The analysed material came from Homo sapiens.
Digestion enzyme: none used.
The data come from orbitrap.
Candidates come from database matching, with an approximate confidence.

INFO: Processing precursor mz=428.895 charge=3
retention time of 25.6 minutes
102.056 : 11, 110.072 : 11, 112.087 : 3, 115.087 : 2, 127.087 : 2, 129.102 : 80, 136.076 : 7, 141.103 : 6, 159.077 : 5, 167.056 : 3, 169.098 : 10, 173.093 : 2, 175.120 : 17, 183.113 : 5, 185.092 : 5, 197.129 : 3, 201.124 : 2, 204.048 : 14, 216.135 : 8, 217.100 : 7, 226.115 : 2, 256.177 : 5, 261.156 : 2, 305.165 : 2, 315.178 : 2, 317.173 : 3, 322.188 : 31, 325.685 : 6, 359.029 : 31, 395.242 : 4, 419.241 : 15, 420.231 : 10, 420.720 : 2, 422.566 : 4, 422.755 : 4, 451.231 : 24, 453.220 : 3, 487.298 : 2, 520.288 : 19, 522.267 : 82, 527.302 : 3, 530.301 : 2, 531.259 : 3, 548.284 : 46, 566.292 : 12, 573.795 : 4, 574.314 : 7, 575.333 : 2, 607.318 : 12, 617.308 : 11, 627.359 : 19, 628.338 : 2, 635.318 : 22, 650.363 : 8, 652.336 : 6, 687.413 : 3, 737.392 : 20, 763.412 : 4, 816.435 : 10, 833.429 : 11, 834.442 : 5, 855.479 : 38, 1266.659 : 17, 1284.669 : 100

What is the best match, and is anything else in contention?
{"RVYESKAEFR": "secure"}

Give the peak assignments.
y1 = 175.120 | y2 = 322.188 | y3 = 451.231 | y3^2 = 226.115 | y4 = 522.267 | y5 = 650.363 | y5^2 = 325.685 | y6 = 737.392 | b2 = 256.177 | b3 = 419.241 | b4 = 548.284 | b5 = 635.318 | b6 = 763.412 | b7 = 834.442 | y2-NH3 = 305.165 | y5-NH3^2 = 317.173 | b4-NH3 = 531.259 | b5-H2O = 617.308 | b7-H2O = 816.435 | a4 = 520.288 | a5 = 607.318 | parent = 1284.669 | imm. E = 102.056 | imm. R-NH3 = 112.087 | imm. Y = 136.076

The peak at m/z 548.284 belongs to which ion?
m/z 548.284, ion b4, the first 4 residues (RVYE), charge 1+.

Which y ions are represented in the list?
y1, y2, y3, y4, y5 and y6.

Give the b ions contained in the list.
b2, b3, b4, b5, b6 and b7.